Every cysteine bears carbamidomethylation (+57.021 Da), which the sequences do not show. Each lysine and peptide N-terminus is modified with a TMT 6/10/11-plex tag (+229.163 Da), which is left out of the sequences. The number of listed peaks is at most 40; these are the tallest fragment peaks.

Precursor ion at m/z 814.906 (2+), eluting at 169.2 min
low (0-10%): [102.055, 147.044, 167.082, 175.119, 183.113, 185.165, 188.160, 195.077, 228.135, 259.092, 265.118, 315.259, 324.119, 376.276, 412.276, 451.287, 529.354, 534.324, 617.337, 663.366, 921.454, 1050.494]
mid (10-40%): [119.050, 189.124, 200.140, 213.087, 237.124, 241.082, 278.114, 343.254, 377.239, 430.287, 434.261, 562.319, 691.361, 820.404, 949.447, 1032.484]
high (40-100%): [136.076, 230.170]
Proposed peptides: {"FGQEEETYNIVA": "99%"}
Mods: only the fixed ones | Calculated mass: 1627.7933 Da | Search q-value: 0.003 | Source protein: Photosystem II protein D1 (psbA, Q4G3F2) | Peptide ends: one end was not made by the enzyme | Order taken from the database: Y8-I10, V11-A12
Fragment ions:
immonium Y	136.076
cleaved tag	230.170
b4	691.361
TY-CO internal	237.124
b3	562.319
b6	949.447
b5	820.404
b7-H2O	1032.484
YN internal	278.114
NI-CO internal	200.140
EE-H2O internal	241.082
b2	434.261
b1	377.239
y2	189.124
b7	1050.494
immonium E	102.055
NI internal	228.135
a4	663.366
EE internal	259.092
TY internal	265.118
a3	534.324
a6	921.454

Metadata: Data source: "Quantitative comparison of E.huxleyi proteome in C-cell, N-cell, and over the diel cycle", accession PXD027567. This one is from Emiliania huxleyi. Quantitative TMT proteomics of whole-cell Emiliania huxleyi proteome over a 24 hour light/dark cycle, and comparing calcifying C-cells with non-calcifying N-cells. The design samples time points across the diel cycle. Digest: trypsin. The instrument in this experiment was Q Exactive HF; ions were fragmented by HCD.